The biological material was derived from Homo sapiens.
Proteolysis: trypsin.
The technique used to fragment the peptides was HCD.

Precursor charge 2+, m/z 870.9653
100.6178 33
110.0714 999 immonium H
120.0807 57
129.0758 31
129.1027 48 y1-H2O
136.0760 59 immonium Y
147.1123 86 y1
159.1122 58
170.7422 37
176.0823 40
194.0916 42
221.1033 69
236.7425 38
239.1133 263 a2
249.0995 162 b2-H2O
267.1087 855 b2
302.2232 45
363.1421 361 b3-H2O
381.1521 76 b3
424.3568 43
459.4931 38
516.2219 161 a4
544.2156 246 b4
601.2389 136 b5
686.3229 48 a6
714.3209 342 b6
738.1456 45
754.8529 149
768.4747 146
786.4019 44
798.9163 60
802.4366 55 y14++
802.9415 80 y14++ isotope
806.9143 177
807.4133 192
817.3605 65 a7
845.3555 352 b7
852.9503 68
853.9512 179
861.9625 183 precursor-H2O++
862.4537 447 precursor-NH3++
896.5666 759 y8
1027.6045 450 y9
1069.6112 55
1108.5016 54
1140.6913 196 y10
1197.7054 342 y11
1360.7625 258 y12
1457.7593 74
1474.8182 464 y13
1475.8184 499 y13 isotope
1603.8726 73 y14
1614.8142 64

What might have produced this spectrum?
HENYGLMPLNGVLRK
ID confidence: 99%

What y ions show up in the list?
y1, y8, y9, y10, y11, y12, y13 and y14.

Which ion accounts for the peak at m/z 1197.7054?
The m/z 1197.7054 peak is y11, meaning the last 11 residues (GLMPLNGVLRK), charge 1+.